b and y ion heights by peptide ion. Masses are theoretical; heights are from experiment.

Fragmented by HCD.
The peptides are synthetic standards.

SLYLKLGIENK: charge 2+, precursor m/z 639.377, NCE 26
539.32 | 100 y9²⁺
364.19 | 68 b3
673.39 | 55 y6
801.48 | 52 y7
914.57 | 43 y8
261.16 | 41 y2
1077.63 | 39 y9
560.30 | 38 y5
201.12 | 36 b2
718.45 | 23 b6
477.27 | 20 b4
1017.60 | 18 b9
147.11 | 12 y1
390.20 | 12 y3
595.86 | 9 y10²⁺
457.79 | 8 y8²⁺
503.28 | 8 y4
775.47 | 7 b7
888.56 | 7 b8
1131.64 | 7 b10
605.37 | 6 b5
401.25 | 4 y7²⁺

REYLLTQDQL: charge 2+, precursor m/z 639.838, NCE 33
675.38 | 100 b5
562.30 | 56 b4
1019.52 | 45 b8
776.43 | 36 b6
904.49 | 32 b7
449.21 | 13 b3
132.10 | 7 y1
1147.57 | 7 b9
260.16 | 6 y2
388.72 | 6 b6²⁺
286.15 | 5 b2
375.19 | 4 y3
510.26 | 3 b8²⁺
503.25 | 2 y4
604.29 | 2 y5
338.19 | 1 b5²⁺

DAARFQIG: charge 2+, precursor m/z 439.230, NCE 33
689.34 | 100 b6
691.39 | 40 y6
187.07 | 34 b2
561.28 | 26 b5
414.21 | 24 b4
189.12 | 18 y2
620.35 | 8 y5
258.11 | 3 b3
345.17 | 3 b6²⁺
762.43 | 2 y7
281.14 | 1 b5²⁺

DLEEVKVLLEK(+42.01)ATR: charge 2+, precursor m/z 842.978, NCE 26
872.52 | 100 y7
971.59 | 99 y8
1099.68 | 86 y9
487.20 | 69 b4
813.44 | 54 b7
759.44 | 53 y6
785.46 | 48 y13²⁺
586.27 | 46 b5
728.92 | 36 y12²⁺
646.35 | 33 y5
358.16 | 28 b3
664.40 | 26 y11²⁺
517.31 | 25 y4
599.88 | 25 y10²⁺
926.52 | 24 b8
550.35 | 21 y9²⁺
1198.75 | 20 y10
229.12 | 17 b2
1039.60 | 12 b9
347.20 | 11 y3
276.17 | 9 y2
175.12 | 8 y1
1327.79 | 8 y11
714.37 | 5 b6
1338.75 | 4 b11
1409.79 | 4 b12
1456.84 | 3 y12
1510.84 | 3 b13

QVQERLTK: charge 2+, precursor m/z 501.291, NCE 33
774.45 | 100 y6
147.11 | 52 y1
646.39 | 37 y5
428.24 | 27 b7²⁺
873.52 | 24 y7
248.16 | 17 y2
517.35 | 15 y4
437.26 | 9 y7²⁺
855.47 | 9 b7
228.13 | 8 b2
387.73 | 8 y6²⁺
754.42 | 5 b6

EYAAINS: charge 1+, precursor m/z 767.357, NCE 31
364.15 | 100 b3
435.19 | 63 b4
220.09 | 30 y2
293.11 | 30 b2
548.27 | 10 b5